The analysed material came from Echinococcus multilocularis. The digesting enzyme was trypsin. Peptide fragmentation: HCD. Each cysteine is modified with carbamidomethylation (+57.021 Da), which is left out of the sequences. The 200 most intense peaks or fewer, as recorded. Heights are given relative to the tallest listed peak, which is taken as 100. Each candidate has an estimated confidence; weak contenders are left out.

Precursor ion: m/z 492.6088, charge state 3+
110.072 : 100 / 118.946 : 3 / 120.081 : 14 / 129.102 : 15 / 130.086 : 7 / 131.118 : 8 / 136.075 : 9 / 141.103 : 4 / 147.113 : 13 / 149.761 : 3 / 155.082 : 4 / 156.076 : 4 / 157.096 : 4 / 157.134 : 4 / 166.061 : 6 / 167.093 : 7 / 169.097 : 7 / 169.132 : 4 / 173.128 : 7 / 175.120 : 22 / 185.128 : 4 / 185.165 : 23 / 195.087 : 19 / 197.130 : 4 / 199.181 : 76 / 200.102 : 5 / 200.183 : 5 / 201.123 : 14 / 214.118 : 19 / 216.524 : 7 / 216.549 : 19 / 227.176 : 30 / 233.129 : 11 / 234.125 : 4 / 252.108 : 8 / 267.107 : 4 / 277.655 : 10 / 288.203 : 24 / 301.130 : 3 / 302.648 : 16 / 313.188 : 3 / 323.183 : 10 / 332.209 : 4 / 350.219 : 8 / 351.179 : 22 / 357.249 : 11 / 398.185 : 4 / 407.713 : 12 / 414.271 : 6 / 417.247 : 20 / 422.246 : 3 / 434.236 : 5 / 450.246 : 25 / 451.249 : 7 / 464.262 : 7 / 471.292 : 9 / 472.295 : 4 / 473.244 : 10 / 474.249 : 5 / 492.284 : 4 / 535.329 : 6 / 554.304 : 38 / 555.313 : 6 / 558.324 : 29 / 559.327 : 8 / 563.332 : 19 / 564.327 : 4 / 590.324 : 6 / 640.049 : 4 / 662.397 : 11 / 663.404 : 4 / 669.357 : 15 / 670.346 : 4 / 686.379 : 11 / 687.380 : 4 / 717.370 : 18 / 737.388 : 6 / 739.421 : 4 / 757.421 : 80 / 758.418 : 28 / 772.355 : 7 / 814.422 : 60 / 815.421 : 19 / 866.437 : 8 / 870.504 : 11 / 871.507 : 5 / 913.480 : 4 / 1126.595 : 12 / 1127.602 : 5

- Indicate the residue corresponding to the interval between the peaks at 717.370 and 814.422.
  The gap equals 97.052 and corresponds to proline (P), which has a residue mass of 97.053.

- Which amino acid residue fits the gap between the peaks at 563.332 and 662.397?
  The match is valine (V): gap 99.065, residue mass 99.068.

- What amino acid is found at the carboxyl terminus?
  Arginine, R.

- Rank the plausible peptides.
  {"VIHGGVVPYHEIR": "confident, 99%"}

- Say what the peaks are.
  imm(H) = 110.072, imm(Y) = 136.075, y1 = 175.120, a2 = 185.165, internal-GGV = 214.118, internal-HGG = 252.108, y4++ = 277.655, y2 = 288.203, internal-GGVV = 313.188, b3-H2O = 332.209, b3 = 350.219, internal-HGGV = 351.179, internal-PYH = 398.185, y6++ = 407.713, y3 = 417.247, b5 = 464.262, y4 = 554.304, b6 = 563.332, b7 = 662.397, b7 M+1 = 663.404, y5 = 717.370, y6 = 814.422, y6 M+1 = 815.421, y7 = 913.480, y10 = 1126.595, y10 M+1 = 1127.602

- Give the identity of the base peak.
  Peak m/z 110.072 -> imm(H): the immonium ion of histidine.

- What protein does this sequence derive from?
  GMP synthase (glutamine-hydrolyzing) (EmuJ_001198000, A0A068XUU5), residues 337 to 349.

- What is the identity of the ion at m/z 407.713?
  The peak at m/z 407.713 belongs to y6++, i.e. the last 6 residues (PYHEIR), charge 2+.